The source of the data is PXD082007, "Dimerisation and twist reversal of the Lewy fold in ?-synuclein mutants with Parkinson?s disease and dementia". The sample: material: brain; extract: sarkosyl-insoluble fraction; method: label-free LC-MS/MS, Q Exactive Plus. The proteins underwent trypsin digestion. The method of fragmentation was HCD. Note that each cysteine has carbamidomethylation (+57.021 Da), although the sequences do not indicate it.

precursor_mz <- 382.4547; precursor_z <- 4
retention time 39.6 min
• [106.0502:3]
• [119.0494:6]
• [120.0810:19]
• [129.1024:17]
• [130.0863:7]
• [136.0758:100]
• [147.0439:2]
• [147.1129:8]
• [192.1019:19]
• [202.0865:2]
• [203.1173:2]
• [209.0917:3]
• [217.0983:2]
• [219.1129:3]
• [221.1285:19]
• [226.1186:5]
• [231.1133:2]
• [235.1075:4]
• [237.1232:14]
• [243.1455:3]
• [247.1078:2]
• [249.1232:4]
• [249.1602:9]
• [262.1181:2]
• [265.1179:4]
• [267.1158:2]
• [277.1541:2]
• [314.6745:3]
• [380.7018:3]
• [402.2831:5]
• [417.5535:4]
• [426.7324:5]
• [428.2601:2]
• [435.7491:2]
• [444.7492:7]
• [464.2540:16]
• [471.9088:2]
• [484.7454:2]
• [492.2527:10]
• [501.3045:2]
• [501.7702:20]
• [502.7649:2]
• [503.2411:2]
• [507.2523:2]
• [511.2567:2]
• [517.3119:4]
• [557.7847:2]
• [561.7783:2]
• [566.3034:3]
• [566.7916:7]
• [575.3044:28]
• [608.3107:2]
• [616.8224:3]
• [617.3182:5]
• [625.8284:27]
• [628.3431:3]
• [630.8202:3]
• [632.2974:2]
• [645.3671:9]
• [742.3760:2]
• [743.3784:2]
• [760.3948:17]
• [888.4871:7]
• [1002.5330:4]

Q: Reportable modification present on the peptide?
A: No modification to report.

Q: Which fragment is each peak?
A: 120.0810 = imm. F, 129.1024 = y1-H2O, 130.0863 = y1-NH3, 136.0758 = imm. Y, 147.1129 = y1, 221.1285 = internal TF-CO, 231.1133 = internal TF-H2O, 237.1232 = internal YT-CO, 243.1455 = internal NK, 247.1078 = internal YT-H2O, 249.1232 = internal TF, 249.1602 = a2, 262.1181 = internal FN, 265.1179 = internal YT, 277.1541 = b2, 314.6745 = y5-NH3²⁺, 380.7018 = y6²⁺, 402.2831 = y3, 417.5535 = y10³⁺, 444.7492 = y7²⁺, 471.9088 = y11³⁺, 501.7702 = y8²⁺, 517.3119 = y4, 566.3034 = y9-H2O²⁺, 566.7916 = y9-NH3²⁺, 575.3044 = y9²⁺, 616.8224 = y10-H2O²⁺, 617.3182 = y10-NH3²⁺, 625.8284 = y10²⁺, 628.3431 = y5-NH3, 645.3671 = y5, 760.3948 = y6, 888.4871 = y7, 1002.5330 = y8

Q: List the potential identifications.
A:
  IYTFNKDQDRVK | confident

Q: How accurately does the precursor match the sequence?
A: The computed m/z is 382.4545; the error is therefore +0.5 ppm.

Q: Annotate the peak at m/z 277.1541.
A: The signal at m/z 277.1541 corresponds to b2, namely the first 2 residues (IY), charge 1+.

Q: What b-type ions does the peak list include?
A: b2.